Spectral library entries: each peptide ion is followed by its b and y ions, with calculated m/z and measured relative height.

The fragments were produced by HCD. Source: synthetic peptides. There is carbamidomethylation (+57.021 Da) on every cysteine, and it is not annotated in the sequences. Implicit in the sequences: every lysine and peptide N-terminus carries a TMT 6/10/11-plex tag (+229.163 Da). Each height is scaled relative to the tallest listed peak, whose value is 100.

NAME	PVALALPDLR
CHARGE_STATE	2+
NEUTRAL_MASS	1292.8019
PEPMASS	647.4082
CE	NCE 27
# MZ	INTENSITY (%)	annotation
175.119	4	y1
288.203	100	y2
426.291	3	b2
497.328	3	b3
500.283	2	y4
610.413	4	b4
613.367	1	y5
681.450	5	b5
684.404	2	y6
794.534	9	b6
797.488	1	y7
868.525	1	y8
1006.613	29	b8

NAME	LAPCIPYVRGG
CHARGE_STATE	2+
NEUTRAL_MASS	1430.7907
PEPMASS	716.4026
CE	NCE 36
# MZ	INTENSITY (%)	annotation
289.162	6	y3
343.254	76	b1
388.230	4	y4
414.291	72	b2
511.344	1	b3
551.294	2	y5
648.346	37	y6
650.376	12	b9^2
671.375	40	b4
678.887	2	b10^2
761.430	9	y7
784.459	46	b5
921.461	9	y8
1018.514	100	y9
1044.575	9	b7
1089.551	62	y10
1143.643	4	b8

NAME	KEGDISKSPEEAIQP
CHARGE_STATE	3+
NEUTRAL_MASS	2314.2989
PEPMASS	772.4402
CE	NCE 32
# MZ	INTENSITY (%)	annotation
116.071	32	y1
244.129	9	y2
358.739	7	b2^2
444.763	34	b4^2
501.305	2	b5^2
544.821	5	b6^2
587.428	2	b1
716.471	2	b2
723.450	14	b7^2
766.966	14	b8^2
880.014	16	b10^2
888.519	9	b4
944.535	36	b11^2
980.054	100	b12^2
1001.603	2	b5
1036.596	91	b13^2
1100.625	34	b14^2

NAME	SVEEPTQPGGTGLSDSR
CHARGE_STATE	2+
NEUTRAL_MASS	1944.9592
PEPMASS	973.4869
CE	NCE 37
# MZ	INTENSITY (%)	annotation
175.119	11	y1
262.151	100	y2
317.202	35	b1
377.178	3	y3
416.271	21	b2
464.210	3	y4
545.313	42	b3
577.294	2	y5
634.315	4	y6
674.356	44	b4
735.363	2	y7
771.409	4	b5
792.385	2	y8
849.406	2	y9
872.456	7	b6
946.459	21	y10
1000.515	12	b7
1074.517	2	y11
1175.565	2	y12
1272.618	18	y13
1401.661	4	y14
1530.703	3	y15
1629.771	1	y16
1684.823	1	b15
1771.855	1	b16

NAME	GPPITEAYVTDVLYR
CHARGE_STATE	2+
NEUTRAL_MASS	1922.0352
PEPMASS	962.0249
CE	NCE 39
# MZ	INTENSITY (%)	annotation
175.119	36	y1
287.192	68	b1
338.182	9	y2
384.244	19	b2
451.266	10	y3
481.297	3	b3
550.335	100	y4
594.381	21	b4
665.362	7	y5
695.429	10	b5
766.409	7	y6
770.406	1	y13^2
818.933	15	y14^2
824.472	18	b6
865.478	8	y7
895.509	27	b7
1028.541	8	y8
1058.572	16	b8
1099.578	18	y9
1157.640	6	b9
1228.621	8	y10
1258.688	1	b10
1329.668	20	y11
1373.715	15	b11
1442.753	4	y12
1472.783	3	b12
1539.805	12	y13
1585.867	1	b13
1636.858	10	y14
1748.931	2	b14